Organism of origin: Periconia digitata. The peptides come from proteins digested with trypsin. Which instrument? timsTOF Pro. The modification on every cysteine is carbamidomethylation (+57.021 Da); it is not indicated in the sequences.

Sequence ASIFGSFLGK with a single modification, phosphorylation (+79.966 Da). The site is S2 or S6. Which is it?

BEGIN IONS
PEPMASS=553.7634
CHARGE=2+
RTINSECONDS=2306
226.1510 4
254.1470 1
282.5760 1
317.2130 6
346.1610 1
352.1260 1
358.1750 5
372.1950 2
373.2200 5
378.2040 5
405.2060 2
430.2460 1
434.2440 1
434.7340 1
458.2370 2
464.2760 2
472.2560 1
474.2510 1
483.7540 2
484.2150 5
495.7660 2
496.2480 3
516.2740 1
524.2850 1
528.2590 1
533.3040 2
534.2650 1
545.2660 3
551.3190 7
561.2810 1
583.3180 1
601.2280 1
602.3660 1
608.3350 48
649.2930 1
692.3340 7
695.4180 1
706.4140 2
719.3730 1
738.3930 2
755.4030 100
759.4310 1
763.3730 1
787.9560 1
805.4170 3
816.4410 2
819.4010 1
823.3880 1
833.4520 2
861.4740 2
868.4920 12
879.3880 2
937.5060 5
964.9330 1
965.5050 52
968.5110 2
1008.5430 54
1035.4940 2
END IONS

The fragment evidence, y(6) at 608.3350, y(7) at 755.4030 and y(8) at 868.4920, agrees with S2 but not with S6. So it is S2: AS(ph)IFGSFLGK.

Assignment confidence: 98%
Marked peaks:
| m/z | ion |
|---|---|
| 317.2130 | y(3) |
| 551.3190 | y(5) |
| 608.3350 | y(6) |
| 755.4030 | y(7) |
| 378.2040 | y(7)^2+ |
| 868.4920 | y(8) |
| 1035.4940 | y(9) |
| 352.1260 | b(3) |
| 533.3040 | y(5)-H2O |
| 738.3930 | y(7)-NH3 |
| 937.5060 | y(9)-H3PO4 |
| 254.1470 | b(3)-H3PO4 |
| 458.2370 | b(5)-H3PO4 |
| 545.2660 | b(6)-H3PO4 |
| 692.3340 | b(7)-H3PO4 |
| 805.4170 | b(8)-H3PO4 |